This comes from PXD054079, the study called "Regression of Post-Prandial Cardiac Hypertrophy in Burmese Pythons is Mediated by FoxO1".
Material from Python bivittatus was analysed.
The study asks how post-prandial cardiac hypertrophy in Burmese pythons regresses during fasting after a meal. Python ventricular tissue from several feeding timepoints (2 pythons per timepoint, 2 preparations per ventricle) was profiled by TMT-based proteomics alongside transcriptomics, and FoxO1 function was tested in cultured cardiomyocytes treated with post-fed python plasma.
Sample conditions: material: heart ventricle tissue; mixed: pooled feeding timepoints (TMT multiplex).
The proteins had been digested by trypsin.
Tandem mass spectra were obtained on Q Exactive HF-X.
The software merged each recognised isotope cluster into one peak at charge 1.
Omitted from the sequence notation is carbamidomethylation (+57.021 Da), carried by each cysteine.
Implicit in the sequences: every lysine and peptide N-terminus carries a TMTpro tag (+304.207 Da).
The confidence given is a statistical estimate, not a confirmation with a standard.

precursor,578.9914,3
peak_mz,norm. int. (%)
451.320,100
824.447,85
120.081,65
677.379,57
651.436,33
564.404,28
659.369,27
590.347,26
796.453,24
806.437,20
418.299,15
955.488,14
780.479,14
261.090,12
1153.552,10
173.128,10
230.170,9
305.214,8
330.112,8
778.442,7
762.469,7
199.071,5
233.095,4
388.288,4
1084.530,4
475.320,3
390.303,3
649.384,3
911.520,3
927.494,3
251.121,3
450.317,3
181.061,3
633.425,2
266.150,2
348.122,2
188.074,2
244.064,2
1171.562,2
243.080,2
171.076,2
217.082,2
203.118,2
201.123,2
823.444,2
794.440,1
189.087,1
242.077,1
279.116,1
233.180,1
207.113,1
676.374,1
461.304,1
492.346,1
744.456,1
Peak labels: 451.32: y1, 564.40: y2, 651.44: y3, 780.48: y4, 911.52: y5, 418.30: b1, 475.32: b2, 590.35: b3, 677.38: b4, 824.45: b5, 955.49: b6, 1084.53: b7, 1171.56: b8, 633.43: y3-H2O, 762.47: y4-H2O, 659.37: b4-H2O, 806.44: b5-H2O, 1153.55: b8-H2O, 390.30: a1, 649.38: a4, 796.45: a5, 927.49: a6, 173.13: internal-SL-CO, 189.09: internal-ES-CO, 199.07: internal-ES-H2O, 201.12: internal-SL, 217.08: internal-ES, 233.10: internal-ME-CO, 243.08: internal-ME-H2O, 251.12: internal-FM-CO, 261.09: internal-ME, 279.12: internal-FM, 330.11: internal-MES-H2O, 348.12: internal-MES, 120.08: Imm-F, 305.21: intact tag
Sequence: IGDSFMESLK (confident)
Modifications: only the fixed ones | Monoisotopic mass: 1733.9519 Da | Error: +0.3 ppm | Species: Python bivittatus